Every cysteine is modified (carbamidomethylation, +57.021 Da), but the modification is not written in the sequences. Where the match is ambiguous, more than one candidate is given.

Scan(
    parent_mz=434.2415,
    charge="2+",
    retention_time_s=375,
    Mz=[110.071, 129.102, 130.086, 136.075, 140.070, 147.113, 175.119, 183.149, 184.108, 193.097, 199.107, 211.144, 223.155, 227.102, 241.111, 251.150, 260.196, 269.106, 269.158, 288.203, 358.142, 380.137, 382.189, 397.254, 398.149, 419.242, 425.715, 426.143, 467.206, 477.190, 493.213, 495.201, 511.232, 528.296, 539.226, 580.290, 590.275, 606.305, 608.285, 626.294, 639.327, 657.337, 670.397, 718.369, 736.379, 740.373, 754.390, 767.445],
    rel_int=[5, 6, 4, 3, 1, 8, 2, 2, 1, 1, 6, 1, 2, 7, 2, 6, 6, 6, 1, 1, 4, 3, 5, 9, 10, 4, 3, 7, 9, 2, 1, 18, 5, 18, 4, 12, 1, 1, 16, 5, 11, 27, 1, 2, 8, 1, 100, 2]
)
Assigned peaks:
immonium H	110.07
y1-H2O	129.10
y1-NH3	130.09
y1	147.11
a2	183.15
internal PE-CO	199.11
b2	211.14
internal HL-CO	223.16
internal PE	227.10
internal MH-CO	241.11
internal HL	251.15
y2	260.20
internal MH	269.11
internal PEM	358.14
internal EMH-H2O	380.14
internal MHL	382.19
y3	397.25
internal EMH	398.15
internal PEMH	495.20
internal EMHL	511.23
y4	528.30
a5	580.29
b5-H2O	590.28
b5	608.29
y5-H2O	639.33
y5	657.34
y6-H2O	736.38
y6	754.39
Leading candidate: IPEMHLK (firm)
Mods: none; Formula: C39H66N10O10S; Monoisotopic mass: 866.4684 Da; Error: +0.0 ppm; Explained intensity: 85%; Bonds covered: 6 of 6; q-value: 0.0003; Observed mass: 866.468 Da; Residues the ladder does not order: none

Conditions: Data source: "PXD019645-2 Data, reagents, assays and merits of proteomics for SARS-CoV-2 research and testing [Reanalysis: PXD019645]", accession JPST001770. Protease for the digest: trypsin. Instrument: Orbitrap Fusion Lumos.